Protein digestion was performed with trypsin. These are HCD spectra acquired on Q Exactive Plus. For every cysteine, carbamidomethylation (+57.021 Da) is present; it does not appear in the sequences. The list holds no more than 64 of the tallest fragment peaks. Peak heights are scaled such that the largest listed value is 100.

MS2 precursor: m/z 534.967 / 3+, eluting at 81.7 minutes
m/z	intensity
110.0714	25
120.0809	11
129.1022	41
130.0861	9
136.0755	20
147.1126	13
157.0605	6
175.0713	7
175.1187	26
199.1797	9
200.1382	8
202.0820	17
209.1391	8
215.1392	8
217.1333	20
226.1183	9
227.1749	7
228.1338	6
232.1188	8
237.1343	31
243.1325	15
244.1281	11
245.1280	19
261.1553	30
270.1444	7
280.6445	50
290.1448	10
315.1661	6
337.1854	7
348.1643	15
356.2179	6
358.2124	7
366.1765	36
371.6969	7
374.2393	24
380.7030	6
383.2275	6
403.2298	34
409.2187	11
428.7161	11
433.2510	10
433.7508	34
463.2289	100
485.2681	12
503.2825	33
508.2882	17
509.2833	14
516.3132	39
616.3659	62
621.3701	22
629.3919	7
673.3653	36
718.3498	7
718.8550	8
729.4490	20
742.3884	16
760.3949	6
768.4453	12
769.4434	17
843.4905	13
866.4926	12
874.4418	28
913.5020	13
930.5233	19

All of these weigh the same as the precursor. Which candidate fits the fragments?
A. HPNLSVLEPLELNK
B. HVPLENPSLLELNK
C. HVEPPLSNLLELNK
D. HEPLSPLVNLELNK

Chosen: C (HVEPPLSNLLELNK). A count of matched b and y ions gives 5 for A, 8 for B, 18 for C and 5 for D.

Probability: 99%
Peak identities: 463.23 [b4], 616.37 [y5], 280.64 [b5^2+], 129.10 [y1-H2O], 366.18 [b3], 673.37 [b6], 503.28 [y4], 237.13 [b2], 261.16 [y2], 874.44 [b8], 110.07 [immonium H], 374.24 [y3], 729.45 [y6], 930.52 [y8], 202.08 [internal-SN], 742.39 [b7-H2O], 243.13 [internal-LE], 348.16 [b3-H2O], 147.11 [y1], 843.49 [y7], 913.50 [y8-NH3], 485.27 [y4-H2O], 428.72 [b8-H2O^2+], 244.13 [y2-NH3], 199.18 [internal-LL-CO], 130.09 [y1-NH3], 209.14 [a2], 232.12 [b4^2+], 200.14 [internal-NL-CO], 215.14 [internal-LE-CO], 227.17 [internal-LL], 371.70 [b7-H2O^2+], 337.19 [b6^2+], 380.70 [b7^2+], 228.13 [internal-NL], 356.22 [internal-LLE], 760.39 [b7], 315.17 [internal-LSN]